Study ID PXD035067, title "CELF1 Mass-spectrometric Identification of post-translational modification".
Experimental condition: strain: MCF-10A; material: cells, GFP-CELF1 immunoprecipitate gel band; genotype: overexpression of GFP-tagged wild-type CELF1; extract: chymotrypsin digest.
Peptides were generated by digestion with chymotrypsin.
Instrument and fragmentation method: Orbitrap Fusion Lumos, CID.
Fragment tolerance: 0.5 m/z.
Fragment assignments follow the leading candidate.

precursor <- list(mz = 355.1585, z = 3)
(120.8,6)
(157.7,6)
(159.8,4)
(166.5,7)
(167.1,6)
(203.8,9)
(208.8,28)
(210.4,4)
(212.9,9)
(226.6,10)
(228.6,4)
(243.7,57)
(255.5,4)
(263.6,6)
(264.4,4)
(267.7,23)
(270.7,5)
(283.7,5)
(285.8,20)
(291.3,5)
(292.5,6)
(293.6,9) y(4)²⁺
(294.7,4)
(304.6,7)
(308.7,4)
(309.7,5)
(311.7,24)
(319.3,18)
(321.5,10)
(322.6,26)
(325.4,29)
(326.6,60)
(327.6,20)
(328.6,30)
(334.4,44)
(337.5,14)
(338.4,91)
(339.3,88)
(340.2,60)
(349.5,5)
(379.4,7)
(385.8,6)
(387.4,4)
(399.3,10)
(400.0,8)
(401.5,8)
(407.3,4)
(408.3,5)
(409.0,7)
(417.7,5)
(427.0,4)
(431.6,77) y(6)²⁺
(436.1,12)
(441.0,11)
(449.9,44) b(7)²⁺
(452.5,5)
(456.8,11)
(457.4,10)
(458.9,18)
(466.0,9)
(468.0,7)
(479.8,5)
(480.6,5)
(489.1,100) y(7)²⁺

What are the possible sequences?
{"SDM(+15.99)KHWPF": "85%"}

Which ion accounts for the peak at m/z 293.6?
m/z 293.6 corresponds to y(4)²⁺, i.e. the last 4 residues (HWPF), charge 2+.

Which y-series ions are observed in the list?
y4, y6 and y7.